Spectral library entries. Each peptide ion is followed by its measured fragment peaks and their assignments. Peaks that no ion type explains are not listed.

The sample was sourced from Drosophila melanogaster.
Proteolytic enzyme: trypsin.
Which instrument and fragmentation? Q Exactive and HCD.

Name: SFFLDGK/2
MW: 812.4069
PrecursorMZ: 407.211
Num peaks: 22
60.045 7 a(1)
84.081 9 imm K-NH3
86.097 9 imm L/I
101.107 1 imm K
120.081 55 imm F
129.102 12 y(1)-H2O
130.086 3 y(1)-NH3
147.113 6 y(1)
186.123 6 y(2)-H2O
187.108 1 y(2)-NH3
204.134 33 y(2)
207.113 100 a(2)
229.117 1 int LD
233.164 11 int FL-CO
235.107 7 b(2)
261.159 4 int FL
301.150 3 y(3)-H2O
319.160 26 y(3)
376.186 3 int FLD
414.234 2 y(4)-H2O
432.244 9 y(4)
579.313 10 y(5)
Assignment confidence: almost certain, 99%

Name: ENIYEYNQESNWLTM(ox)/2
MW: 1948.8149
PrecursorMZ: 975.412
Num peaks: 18
136.076 53 imm Y
159.091 46 imm W
166.053 51 y(1)
203.102 18 y(2)-CH4SO
226.082 45 b(2)-H2O
244.091 90 b(2)
249.090 17 y(2)-H2O
267.100 100 y(2)
339.167 34 b(3)-H2O
357.176 42 b(3)
372.151 15 int NQE
380.184 23 y(3)
502.227 21 b(4)-H2O
517.206 17 int ESNW
520.237 17 b(4)
535.217 17 int EYNQ
548.251 24 y(4)-H2O
649.284 16 b(5)
Assignment confidence: almost certain, 99%